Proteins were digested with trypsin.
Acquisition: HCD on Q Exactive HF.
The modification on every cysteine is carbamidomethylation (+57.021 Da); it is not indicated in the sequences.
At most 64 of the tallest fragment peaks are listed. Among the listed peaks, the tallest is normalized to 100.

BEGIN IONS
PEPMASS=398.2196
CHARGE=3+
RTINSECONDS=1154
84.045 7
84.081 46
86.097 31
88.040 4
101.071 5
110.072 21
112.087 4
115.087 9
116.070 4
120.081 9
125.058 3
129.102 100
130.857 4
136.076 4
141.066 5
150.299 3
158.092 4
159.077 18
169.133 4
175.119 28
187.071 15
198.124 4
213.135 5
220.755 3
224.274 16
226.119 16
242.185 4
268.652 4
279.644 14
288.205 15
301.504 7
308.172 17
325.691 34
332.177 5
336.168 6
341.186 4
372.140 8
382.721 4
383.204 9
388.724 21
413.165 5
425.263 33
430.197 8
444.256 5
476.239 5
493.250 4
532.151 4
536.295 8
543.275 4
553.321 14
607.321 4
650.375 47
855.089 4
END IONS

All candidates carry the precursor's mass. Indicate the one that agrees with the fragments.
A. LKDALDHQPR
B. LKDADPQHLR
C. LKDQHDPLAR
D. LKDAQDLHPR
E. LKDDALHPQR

Answer B: LKDADPQHLR.

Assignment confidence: near certain
Interpreted peaks:
84.045	Q-NH3 immonium
84.081	K-NH3 immonium
86.097	L/I immonium
88.040	D immonium
101.071	Q immonium
110.072	H immonium
112.087	R-NH3 immonium
158.092	y1-NH3
175.119	y1
213.135	y3++
242.185	b2
268.652	y4-NH3++
288.205	y2
325.691	y5++
383.204	y6++
425.263	y3
430.197	KDAD internal
476.239	y8++
536.295	y4-NH3
543.275	b5
553.321	y4
650.375	y5